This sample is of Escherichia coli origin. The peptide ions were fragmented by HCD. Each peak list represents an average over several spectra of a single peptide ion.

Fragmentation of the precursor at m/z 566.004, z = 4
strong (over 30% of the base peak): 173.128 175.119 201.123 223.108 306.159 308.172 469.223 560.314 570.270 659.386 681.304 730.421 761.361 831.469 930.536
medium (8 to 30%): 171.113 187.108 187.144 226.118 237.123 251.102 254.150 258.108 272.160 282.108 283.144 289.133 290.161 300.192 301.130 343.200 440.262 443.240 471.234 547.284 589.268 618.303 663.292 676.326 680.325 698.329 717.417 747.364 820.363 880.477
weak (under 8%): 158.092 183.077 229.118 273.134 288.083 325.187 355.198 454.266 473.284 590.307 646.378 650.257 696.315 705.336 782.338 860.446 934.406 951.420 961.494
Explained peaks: y3 469.223; y4 570.270; y2 306.159; b3 308.172; y1 175.119; y5-NH3 681.304; b4 471.234; b3-H2O 290.161; b5 618.303; y5-H2O 680.325; b7 820.363; b10^2+ 589.268; y2-NH3 289.133; y5 698.329; int(KDV) 343.200; a4 443.240; b2 171.113; b8 934.406; y1-NH3 158.092; b14^2+ 782.338; int(DGD) 288.083; b6 705.336; b12^2+ 696.315; a5 590.307
Leading candidate: GLHYFSDNKDVDGDQTYMR [99%]
Modifications: none | Monoisotopic mass: 2259.9855 Da | Backbone bonds with an ion: 14 of 18 | Protein match: Outer membrane porin C (ompC, P06996) | Location: 40-58